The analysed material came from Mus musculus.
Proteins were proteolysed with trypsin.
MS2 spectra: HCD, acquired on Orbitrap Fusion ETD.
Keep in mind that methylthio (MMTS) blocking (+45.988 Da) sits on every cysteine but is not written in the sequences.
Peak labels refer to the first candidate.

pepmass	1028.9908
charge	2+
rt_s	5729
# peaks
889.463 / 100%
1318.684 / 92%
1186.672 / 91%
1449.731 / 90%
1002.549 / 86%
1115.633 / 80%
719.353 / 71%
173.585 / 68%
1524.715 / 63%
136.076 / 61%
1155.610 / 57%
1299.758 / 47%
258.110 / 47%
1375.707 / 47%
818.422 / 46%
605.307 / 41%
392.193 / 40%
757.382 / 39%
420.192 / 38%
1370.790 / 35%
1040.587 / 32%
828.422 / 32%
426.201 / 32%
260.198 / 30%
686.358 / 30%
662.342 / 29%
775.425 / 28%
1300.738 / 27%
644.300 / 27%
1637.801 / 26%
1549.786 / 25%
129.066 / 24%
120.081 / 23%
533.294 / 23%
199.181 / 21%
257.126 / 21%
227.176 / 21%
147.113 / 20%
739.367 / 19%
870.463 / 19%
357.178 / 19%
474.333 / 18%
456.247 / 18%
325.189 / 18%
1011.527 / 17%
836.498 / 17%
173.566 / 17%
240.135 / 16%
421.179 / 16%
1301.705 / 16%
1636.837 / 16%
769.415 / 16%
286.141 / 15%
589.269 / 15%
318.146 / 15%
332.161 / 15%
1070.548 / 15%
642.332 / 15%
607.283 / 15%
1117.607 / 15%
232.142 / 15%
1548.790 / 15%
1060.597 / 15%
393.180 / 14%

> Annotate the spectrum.
147.113: y1 +K
533.294: y5
662.342: y6 +E
775.425: y7 +I
1060.597: y10 +TAL
1318.684: y12 +EE
1375.707: y13 +G
1524.715: y14 +C
1637.801: y15 +I
129.066: b2 +GA
257.126: b4 +GA
420.192: b5 +Y
392.193: a5
136.076: Imm-Y

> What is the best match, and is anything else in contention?
1) GAGAYICGEETALIESIEGK [highly likely, 90%]
2) AGEYSVMYDGFNTFTILK at M+1 [less likely, 5%]
The fragments do not clearly separate these candidates.
Probably mixed in: LLAGDSEALALLAVNPFEGR/2 at m/z 1028.56, with b2 227.176, y2 232.142, y5 605.307, y6 719.353, b8 757.382, y7 818.422, b9 870.463, y8 889.463, y9 1002.549, y10 1115.633, y11 1186.672, y12 1299.758, y13 1370.790